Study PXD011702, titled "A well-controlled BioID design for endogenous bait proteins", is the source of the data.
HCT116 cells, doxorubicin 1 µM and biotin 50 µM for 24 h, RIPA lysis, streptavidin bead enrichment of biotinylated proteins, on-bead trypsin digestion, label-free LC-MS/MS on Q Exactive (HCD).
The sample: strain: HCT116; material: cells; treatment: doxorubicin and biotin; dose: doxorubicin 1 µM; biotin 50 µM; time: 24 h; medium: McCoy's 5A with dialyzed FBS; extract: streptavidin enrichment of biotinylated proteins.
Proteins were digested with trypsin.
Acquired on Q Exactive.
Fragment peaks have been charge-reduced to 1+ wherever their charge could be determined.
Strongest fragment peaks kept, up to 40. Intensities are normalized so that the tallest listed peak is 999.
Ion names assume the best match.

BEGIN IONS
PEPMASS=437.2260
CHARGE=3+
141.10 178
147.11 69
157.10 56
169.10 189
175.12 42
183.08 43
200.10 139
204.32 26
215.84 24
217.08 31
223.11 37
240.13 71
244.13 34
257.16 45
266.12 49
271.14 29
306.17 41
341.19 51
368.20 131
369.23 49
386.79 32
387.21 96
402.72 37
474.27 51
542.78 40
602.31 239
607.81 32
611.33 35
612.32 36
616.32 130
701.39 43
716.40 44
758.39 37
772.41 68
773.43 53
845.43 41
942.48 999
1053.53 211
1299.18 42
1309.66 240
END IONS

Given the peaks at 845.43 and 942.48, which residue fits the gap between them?
The distance between the peaks is 97.05, which fits the residue mass of proline (P), 97.05.

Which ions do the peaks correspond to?
  147.11 y1 +K
  474.27 y4 +QAQ
  611.33 y5 +H
  306.17 y5(2+)
  758.39 y6 +F
  845.43 y7 +S
  942.48 y8 +P
  169.10 b2 +PA
  240.13 b3 +A
  368.20 b4 +Q
  257.16 y2-H2O
  1053.53 y9-NH3
  141.10 a2
  1309.66 precursor
  200.10 internal-AQ
  266.12 internal-HQ
  271.14 internal-AAQ

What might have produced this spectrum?
1. PAAQPSFHQAQK (prob. 99%)

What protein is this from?
BAG family molecular chaperone regulator 3 (BAG3, O95817), residues 219 to 230.

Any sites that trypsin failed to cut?
Zero missed sites.